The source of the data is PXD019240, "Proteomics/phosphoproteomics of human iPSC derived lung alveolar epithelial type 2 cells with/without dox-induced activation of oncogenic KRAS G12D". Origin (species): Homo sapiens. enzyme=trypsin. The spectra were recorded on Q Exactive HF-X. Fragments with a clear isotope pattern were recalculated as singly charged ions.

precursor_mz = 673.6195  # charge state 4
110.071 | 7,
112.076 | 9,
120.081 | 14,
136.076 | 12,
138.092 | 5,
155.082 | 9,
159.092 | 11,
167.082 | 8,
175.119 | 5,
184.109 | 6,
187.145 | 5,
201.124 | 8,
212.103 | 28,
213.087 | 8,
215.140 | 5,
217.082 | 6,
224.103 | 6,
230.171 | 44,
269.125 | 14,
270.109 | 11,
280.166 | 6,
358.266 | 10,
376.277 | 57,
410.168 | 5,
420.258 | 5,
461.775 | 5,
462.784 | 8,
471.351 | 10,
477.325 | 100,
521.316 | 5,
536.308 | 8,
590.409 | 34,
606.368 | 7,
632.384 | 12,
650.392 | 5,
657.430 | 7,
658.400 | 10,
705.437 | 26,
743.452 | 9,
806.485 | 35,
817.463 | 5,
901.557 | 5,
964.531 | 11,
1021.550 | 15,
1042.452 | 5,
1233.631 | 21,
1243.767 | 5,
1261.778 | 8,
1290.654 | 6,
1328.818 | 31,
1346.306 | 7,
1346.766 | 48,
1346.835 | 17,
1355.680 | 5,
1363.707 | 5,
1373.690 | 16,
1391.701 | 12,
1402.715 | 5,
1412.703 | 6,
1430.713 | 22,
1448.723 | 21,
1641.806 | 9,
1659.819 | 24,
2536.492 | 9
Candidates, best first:
1) K(+229.16)IWC(+57.02)FGPDGTGPNILTDITK(+229.16), 75%
2) (+229.16)-KIWC(+57.02)FGPDGTGPNILTDITK(+229.16), 20%
Protein match: Elongation factor 2 (EEF2, P13639)
Residues: 648-667
Protein's organism: Homo sapiens
Precursor neutral mass: 2690.449 Da
Fragment ions (best match):
120.081 imm(F)
155.082 int(GP)
159.092 imm(W)
184.109 int(PN-CO)
187.145 int(LT-CO)
212.103 int(PN)
213.087 int(PD)
215.140 int(LT)
217.082 int(TD)
230.171 intact tag
269.125 int(GPN)
270.109 int(GPD)
358.266 y1-H2O
376.277 y1
471.351 b2
477.325 y2
590.409 y3
657.430 b3
705.437 y4
806.485 y5
817.463 b4
901.557 y6-H2O
964.531 b5
1021.550 b6
1233.631 b8
1290.654 b9
1363.707 a10
1373.690 b10-H2O
1391.701 b10
1430.713 b11-H2O
1448.723 b11
1641.806 b13-H2O
1659.819 b13